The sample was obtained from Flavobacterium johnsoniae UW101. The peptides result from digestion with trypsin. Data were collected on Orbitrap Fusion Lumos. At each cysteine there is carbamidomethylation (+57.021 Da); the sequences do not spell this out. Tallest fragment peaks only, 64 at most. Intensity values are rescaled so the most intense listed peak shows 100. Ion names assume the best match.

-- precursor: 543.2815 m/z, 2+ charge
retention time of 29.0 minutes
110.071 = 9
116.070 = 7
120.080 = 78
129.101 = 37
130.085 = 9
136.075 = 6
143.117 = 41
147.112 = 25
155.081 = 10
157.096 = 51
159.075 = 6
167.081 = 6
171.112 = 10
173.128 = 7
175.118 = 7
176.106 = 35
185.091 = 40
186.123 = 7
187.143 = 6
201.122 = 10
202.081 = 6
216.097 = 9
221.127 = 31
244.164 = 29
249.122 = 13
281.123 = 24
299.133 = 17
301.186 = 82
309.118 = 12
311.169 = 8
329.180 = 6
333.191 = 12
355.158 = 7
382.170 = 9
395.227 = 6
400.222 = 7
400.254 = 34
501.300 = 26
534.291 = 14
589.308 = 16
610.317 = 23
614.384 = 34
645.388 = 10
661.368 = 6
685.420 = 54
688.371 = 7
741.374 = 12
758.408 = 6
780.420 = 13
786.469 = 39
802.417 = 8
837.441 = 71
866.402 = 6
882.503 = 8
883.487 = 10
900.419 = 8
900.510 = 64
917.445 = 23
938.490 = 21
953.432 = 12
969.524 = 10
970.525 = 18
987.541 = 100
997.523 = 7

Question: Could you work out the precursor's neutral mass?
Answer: 1084.548 Da, i.e. (m/z − 1.00728) × 2.

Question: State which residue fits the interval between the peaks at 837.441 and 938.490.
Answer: The distance between the peaks is 101.049, which fits the residue mass of threonine (T), 101.048.

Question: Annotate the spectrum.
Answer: y1 (147.112) | y3 (395.227) | y5 (610.317) | y7 (780.420) | y8 (837.441) | y9 (938.490) | b2 (249.122) | y1-18 (129.101) | y1-17 (130.085) | a2 (221.127) | int. TGG (216.097) | int. ITN-18 (311.169) | int. ITN (329.180) | imm(F) (120.080)

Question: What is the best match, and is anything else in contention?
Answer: FTGGITNTFK
P(correct): 99%
Likely also present: GLDNVNAAWK, 2+, precursor 544.28. Ions: b2 (171.112) | y2 (333.191) | y5 (589.308) | y6 (688.371) | y7 (802.417) | y8 (917.445)